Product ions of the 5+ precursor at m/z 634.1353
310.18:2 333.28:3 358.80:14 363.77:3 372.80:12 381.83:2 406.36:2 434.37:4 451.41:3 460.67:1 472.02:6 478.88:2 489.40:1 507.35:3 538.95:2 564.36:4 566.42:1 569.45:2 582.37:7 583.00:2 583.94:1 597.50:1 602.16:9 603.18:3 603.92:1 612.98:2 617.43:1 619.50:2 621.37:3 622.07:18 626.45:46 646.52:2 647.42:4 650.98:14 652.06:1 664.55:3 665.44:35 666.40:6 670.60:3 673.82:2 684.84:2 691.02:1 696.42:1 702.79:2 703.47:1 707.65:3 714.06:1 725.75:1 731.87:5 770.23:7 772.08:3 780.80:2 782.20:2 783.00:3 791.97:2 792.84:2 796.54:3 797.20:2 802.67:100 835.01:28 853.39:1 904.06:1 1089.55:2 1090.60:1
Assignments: y1 = 451.41, y7²⁺ = 582.37, y8²⁺ = 650.98, y10²⁺ = 772.08, y18³⁺ = 802.67, y19³⁺ = 835.01, b2 = 507.35, b3 = 564.36, b4 = 665.44, y1-NH3 = 434.37, b4-H2O = 647.42, b4+i = 666.40
Best match: [TMTpro]-TTGTPPDSSLVTYELHSRPEQDK[TMTpro]
Probability: 99%
Other contenders: none
Chemical formula: C125[13C]14H222N32[15N]4O47
Bond coverage: 8 of 22
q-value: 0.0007

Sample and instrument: Source species: Homo sapiens. The sample: strain: HEK293T; material: cell lysate, soluble fraction after heating; treatment: thermal gradient 42-62 °C (PISA); fraction: 2. Proteins were subjected to digestion with trypsin. Which instrument and fragmentation? Orbitrap Eclipse and CID. Fragment tolerance: 0.5 m/z.